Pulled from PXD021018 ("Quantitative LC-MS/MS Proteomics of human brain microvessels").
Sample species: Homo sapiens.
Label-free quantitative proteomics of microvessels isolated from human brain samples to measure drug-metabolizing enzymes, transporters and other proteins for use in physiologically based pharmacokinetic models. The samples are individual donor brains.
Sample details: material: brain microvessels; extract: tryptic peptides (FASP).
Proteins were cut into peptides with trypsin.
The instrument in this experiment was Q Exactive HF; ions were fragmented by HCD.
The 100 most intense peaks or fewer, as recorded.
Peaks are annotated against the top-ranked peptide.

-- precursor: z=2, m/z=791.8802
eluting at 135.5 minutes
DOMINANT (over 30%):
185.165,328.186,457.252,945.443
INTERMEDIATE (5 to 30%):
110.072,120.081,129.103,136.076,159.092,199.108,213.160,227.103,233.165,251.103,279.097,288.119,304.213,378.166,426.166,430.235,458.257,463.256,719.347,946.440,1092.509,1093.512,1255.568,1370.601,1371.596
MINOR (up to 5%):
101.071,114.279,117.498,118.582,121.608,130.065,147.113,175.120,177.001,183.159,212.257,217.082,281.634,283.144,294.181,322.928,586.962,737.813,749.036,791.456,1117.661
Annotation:
175.120 → y1
457.252 → y4
719.347 → y6
945.443 → y8
1092.509 → y9
1255.568 → y10
1370.601 → y11
213.160 → b2
328.186 → b3
185.165 → a2
199.108 → PE-28 internal
227.103 → PE internal
251.103 → DY-28 internal
279.097 → DY internal
378.166 → VDY internal
426.166 → DYF internal
101.071 → immonium Q
120.081 → immonium F
136.076 → immonium Y
458.257 → y4+i
946.440 → y8+i
1093.512 → y9+i
1371.596 → y11+i
Best candidate: LVDYFPEFDGPQR
Est. probability: 99%
Not ruled out: n/a
PTMs: none; Calculated mass: 1581.7464 Da; Error: -0.3 ppm; Bond coverage: 7 of 12; Organism: Homo sapiens; Specificity: one end was not made by the enzyme; Stretches of unproven order: L1-V2, P6-E7, F8-D9, G10-Q12